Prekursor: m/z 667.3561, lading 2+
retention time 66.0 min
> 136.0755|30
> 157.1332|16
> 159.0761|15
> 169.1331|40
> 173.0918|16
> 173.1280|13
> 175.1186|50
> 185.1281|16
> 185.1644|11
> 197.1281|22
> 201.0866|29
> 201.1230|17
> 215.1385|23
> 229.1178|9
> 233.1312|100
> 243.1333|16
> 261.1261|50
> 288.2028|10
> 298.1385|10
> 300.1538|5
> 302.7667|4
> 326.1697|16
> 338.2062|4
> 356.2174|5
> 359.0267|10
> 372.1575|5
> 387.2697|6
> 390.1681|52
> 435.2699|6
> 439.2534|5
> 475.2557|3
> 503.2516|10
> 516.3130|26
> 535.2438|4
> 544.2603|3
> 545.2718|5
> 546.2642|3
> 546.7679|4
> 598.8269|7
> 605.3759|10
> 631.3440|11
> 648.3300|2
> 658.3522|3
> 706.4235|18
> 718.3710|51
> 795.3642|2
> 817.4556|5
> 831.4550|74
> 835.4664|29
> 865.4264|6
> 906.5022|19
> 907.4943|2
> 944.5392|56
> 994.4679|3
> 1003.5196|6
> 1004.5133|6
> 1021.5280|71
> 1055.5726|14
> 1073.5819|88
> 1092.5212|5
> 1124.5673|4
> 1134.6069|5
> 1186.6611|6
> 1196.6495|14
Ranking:
* M[+15.9949]IEILSDEVIR (prob. 99%)
Calculated monoisotopic mass: 1332.6959 Da | Bond coverage: 10 of 10 | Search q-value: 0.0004 | Observed mass: 1332.698 Da
Labelled peaks:
233.1312 → a2
1073.5819 → y9
831.4550 → y7
944.5392 → y8
390.1681 → b3
718.3710 → y6
261.1261 → b2
175.1186 → y1
516.3130 → y4
215.1385 → internal IE-CO
197.1281 → b2-CH4SO
201.1230 → internal LS
243.1333 → internal IE
326.1697 → b3-CH4SO
1055.5726 → y9-H2O
173.1280 → internal LS-CO
631.3440 → y5
503.2516 → b4
288.2028 → y2
229.1178 → internal EV
1186.6611 → y10
387.2697 → y3
439.2534 → b4-CH4SO
372.1575 → b3-H2O
356.2174 → internal IEI
338.2062 → internal IEI-H2O
475.2557 → a4
658.3522 → precursor-H2O++

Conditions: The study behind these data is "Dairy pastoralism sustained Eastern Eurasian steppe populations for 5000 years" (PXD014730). Ancient dental calculus from individuals at archaeological sites in the Eastern Eurasian steppe was analysed by shotgun proteomics to detect dietary milk proteins. The aim was to date the onset of ruminant and horse dairying across about 5000 years. Sample conditions: organism: Homo sapiens (ancient); material: dental calculus; extract: demineralized, SP3 protein extraction. Protease: trypsin. Mass spectrometer used: Q Exactive.